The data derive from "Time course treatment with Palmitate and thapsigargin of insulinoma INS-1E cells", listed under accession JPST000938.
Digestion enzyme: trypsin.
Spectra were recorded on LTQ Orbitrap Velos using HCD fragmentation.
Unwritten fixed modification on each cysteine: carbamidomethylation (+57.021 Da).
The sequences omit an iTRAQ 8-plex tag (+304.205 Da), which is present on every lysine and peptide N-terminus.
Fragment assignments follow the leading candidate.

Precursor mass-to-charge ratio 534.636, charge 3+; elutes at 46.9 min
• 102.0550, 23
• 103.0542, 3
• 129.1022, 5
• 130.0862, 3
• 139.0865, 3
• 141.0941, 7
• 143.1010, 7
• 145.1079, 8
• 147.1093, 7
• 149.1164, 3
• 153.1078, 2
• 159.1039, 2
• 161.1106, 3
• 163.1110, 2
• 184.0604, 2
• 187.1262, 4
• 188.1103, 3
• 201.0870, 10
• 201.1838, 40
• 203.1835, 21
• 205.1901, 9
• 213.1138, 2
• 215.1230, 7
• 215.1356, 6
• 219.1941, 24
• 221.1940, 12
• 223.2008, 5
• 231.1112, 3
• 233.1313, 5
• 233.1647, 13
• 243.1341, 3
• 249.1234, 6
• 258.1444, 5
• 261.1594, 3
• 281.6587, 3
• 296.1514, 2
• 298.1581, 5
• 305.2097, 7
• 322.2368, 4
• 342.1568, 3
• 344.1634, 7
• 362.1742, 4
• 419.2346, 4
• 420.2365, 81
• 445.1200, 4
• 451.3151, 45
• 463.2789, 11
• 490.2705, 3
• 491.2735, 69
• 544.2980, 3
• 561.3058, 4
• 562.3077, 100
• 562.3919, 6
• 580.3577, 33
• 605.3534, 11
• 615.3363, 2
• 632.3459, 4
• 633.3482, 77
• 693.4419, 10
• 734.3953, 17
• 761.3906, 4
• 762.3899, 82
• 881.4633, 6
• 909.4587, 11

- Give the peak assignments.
  451.3151 y1, 580.3577 y2, 693.4419 y3, 420.2365 b1, 491.2735 b2, 562.3077 b3, 633.3482 b4, 762.3899 b5, 909.4587 b6, 544.2980 b3-H2O, 615.3363 b4-H2O, 463.2789 a2, 605.3534 a4, 734.3953 a5, 881.4633 a6, 201.0870 internal AE, 215.1356 internal LE-CO, 233.1647 internal FL-CO, 243.1341 internal LE, 261.1594 internal FL, 102.0550 imm E, 305.2097 tag ion

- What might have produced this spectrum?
  DAAAEFLEK [99%]

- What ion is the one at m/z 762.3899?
  m/z 762.3899 is assigned as b5, that is, the first 5 residues (DAAAE), charge 1+.